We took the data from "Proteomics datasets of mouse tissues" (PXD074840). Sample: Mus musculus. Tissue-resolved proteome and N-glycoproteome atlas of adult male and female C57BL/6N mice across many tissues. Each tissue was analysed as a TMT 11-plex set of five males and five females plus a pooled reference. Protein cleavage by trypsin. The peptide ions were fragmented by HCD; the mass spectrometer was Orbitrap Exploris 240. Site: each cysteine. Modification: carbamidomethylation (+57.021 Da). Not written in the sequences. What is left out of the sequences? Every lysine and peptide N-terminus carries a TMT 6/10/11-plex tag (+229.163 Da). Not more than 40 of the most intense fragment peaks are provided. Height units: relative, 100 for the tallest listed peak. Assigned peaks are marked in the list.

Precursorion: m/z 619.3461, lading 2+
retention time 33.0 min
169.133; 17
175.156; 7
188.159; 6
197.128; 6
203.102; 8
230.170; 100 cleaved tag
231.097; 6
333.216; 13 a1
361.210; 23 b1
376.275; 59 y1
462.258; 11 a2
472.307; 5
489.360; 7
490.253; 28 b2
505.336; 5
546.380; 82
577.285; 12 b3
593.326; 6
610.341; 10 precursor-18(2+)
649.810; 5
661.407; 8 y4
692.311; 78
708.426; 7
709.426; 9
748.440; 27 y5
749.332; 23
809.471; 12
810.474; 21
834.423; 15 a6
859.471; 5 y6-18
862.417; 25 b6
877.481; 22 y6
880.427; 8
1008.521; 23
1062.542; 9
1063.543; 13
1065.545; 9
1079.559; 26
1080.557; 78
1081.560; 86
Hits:
1. MESTSPK (prob. 0.90)
Chemical formula: C47[13C]8H94N10[15N]2O17S
Backbone bonds with an ion: 4 of 6
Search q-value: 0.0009
From protein: Lysine-specific demethylase 5C (Kdm5c, P41230)
Position in protein: 283-289
Species: Mus musculus
Neutral mass: 1236.678 Da
Residues the ladder does not order: T4-P6